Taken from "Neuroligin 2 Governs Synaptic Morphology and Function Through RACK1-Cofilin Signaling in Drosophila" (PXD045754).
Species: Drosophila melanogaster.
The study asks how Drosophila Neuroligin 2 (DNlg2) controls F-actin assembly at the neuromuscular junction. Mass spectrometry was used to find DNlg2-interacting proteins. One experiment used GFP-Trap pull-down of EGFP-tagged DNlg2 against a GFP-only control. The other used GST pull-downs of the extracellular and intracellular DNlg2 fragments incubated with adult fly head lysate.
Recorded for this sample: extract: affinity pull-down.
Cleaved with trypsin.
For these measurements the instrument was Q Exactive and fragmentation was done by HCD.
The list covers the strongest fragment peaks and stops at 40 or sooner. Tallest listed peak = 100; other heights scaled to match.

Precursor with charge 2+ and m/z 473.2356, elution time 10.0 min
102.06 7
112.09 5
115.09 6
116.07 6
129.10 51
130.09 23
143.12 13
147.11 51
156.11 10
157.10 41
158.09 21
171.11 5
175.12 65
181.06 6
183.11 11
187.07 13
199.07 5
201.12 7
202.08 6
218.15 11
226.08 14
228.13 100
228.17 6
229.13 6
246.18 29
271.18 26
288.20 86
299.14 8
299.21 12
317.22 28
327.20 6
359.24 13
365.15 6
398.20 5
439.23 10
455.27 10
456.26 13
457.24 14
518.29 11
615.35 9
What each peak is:
y1 +K	147.11
y2 +A	218.15
y3 +V	317.22
y5 +SN	518.29
y6 +P	615.35
y1-H2O	129.10
y1-NH3	130.09
y2-NH3	201.12
y3-H2O	299.21
b2-H2O	226.08
a1	102.06
int. NSP	299.14
int. PSNV	398.20
Rank 1: ENSPSNVAK 0.99
Precursor error: +0.3 ppm
Bonds covered: 5 of 8
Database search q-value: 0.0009